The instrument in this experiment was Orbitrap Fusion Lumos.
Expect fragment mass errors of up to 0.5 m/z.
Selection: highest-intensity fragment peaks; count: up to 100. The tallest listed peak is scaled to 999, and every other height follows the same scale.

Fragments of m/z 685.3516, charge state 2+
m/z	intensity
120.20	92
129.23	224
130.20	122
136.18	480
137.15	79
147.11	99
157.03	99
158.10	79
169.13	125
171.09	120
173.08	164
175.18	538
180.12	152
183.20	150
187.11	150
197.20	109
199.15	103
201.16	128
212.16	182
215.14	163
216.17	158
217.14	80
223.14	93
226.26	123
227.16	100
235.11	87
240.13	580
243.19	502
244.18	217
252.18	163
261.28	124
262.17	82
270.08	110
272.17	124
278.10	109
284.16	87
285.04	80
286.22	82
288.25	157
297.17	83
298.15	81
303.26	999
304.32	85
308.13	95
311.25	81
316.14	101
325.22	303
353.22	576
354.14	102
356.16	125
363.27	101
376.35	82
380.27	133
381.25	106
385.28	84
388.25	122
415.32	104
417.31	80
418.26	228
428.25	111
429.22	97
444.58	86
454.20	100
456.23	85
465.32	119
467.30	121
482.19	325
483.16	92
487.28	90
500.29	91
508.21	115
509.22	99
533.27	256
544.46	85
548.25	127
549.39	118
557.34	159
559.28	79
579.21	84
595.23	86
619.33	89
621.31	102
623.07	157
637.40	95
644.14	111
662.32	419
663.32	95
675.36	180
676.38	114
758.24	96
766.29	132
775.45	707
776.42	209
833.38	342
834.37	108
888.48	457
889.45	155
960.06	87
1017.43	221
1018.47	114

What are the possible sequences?
* [Ammonia-loss]-QQLELLEDDKR	0.99

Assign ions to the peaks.
y1 at 175.18; y2 at 303.26; y3 at 418.26; y4 at 533.27; y5 at 662.32; y6 at 775.45; y6(2+) at 388.25; y7 at 888.48; b2 at 240.13; b3 at 353.22; b4 at 482.19; b5 at 595.23; y2-NH3 at 286.22; b2-NH3 at 223.14; b4-NH3 at 465.32; a2 at 212.16; a3 at 325.22; b3 13C at 354.14; b4 13C at 483.16; y5 13C at 663.32; y6 13C at 776.42; y7 13C at 889.45

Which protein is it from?
Shootin-1 (Shtn1, Q8K2Q9), residues 308 to 318.

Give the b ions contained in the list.
b2, b3, b4 and b5.